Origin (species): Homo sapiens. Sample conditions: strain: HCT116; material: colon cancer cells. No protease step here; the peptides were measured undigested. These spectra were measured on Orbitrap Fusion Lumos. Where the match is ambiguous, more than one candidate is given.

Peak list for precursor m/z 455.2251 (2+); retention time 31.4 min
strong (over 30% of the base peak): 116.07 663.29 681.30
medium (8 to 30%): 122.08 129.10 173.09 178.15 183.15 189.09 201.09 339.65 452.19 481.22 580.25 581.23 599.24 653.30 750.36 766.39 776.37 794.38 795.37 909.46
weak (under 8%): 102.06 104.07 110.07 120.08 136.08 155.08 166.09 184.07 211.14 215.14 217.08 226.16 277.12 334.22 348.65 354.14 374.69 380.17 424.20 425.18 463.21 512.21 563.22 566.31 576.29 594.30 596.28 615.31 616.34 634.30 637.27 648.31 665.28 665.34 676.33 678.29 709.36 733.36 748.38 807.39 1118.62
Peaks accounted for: imm. E 102.06 | imm. H 110.07 | y1 116.07 | a2 173.09 | b2 201.09 | y2-H2O 211.14 | int TI 215.14 | int GGHQ 380.17 | a5 424.20 | b5 452.19 | b6-NH3 563.22 | b6 580.25 | a7 653.30 | b7-H2O 663.29 | b7 681.30 | y7 709.36 | a8 766.39 | b8-H2O 776.37 | b8 794.38
Possible identities:
  AEGGHQTIP: 99%
Chemical formula: C38H60N12O14
Calculated monoisotopic mass: 908.4352 Da
Error: +0.5 ppm
Matched intensity: 57%
Bonds covered: 5 of 8
From protein: Receptor-type tyrosine-protein phosphatase gamma (PTPRG, P23470)
Observed mass: 908.436 Da
Order not shown by the fragments: A1-E2, G3-H5